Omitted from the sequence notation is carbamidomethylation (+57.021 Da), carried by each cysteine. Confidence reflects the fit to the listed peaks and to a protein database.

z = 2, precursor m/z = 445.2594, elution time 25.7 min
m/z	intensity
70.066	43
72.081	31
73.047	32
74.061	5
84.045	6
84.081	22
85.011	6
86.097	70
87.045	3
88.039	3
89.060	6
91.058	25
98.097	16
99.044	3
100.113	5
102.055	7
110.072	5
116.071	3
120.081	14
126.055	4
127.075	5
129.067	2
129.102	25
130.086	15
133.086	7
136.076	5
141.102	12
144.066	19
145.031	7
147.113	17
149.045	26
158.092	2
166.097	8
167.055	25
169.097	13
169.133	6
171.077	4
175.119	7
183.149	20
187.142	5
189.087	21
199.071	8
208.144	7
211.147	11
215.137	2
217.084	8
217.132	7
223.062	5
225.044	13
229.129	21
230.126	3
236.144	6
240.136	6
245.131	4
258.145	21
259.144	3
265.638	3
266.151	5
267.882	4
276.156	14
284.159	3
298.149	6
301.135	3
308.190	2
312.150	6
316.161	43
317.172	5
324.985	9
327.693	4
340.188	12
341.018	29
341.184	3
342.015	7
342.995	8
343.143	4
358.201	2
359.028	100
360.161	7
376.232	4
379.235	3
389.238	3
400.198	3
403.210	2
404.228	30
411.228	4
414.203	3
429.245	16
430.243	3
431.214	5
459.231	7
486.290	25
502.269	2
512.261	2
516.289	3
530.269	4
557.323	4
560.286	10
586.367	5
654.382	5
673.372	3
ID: none found

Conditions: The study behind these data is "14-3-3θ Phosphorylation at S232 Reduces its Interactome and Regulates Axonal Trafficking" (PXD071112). Sample origin: Mus musculus. Sample details: material: cerebral cortex; genotype: Cre control; sex: female; time: 3 months of age; extract: anti-14-3-3θ immunoprecipitation. Digestion of the proteins employed trypsin. The mass spectrometer used was LTQ Orbitrap Velos, with HCD as the fragmentation method.